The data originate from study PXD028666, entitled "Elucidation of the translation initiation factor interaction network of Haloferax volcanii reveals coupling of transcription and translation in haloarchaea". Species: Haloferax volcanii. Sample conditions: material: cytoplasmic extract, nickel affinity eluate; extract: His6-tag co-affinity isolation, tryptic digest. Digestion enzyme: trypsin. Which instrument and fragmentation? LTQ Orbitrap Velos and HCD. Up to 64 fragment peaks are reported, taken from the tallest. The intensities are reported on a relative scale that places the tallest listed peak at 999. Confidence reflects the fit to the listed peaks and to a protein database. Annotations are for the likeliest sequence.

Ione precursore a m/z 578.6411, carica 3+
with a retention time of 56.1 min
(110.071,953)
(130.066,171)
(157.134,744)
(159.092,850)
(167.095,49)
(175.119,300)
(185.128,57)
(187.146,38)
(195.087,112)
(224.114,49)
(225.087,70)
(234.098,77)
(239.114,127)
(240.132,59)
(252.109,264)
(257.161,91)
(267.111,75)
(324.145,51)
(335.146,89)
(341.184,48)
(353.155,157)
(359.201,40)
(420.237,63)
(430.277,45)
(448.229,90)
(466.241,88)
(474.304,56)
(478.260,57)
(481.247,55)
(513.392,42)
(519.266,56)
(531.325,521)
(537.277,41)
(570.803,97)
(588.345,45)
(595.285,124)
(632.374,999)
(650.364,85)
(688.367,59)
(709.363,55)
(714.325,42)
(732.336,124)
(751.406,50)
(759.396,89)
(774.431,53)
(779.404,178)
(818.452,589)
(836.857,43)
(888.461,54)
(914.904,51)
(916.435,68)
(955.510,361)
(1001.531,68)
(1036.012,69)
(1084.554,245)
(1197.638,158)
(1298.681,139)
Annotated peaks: 175.119 [y1], 474.304 [y4], 531.325 [y5], 632.374 [y6], 818.452 [y7], 955.510 [y8], 478.260 [y8^2+], 1084.554 [y9], 1197.638 [y10], 1298.681 [y11], 185.128 [b2], 537.277 [b6], 650.364 [b7], 779.404 [b8], 257.161 [y2-NH3], 519.266 [b6-H2O], 157.134 [a2], 751.406 [a8], 167.095 [int(GH-CO)], 195.087 [int(GH)], 239.114 [int(HT)], 252.109 [int(GGH)], 267.111 [int(EH)], 324.145 [int(HW)], 353.155 [int(GGHT)], 110.071 [imm H], 159.092 [imm W]
Best hit: ALGGHTLEHWTGTVVR - firm
PTMs: none
Elemental formula: C77H120N24O22
Calculated monoisotopic mass: 1732.9009 Da
Mass error: +0.3 ppm
Share of listed intensity explained: 78%
Organism: Haloferax volcanii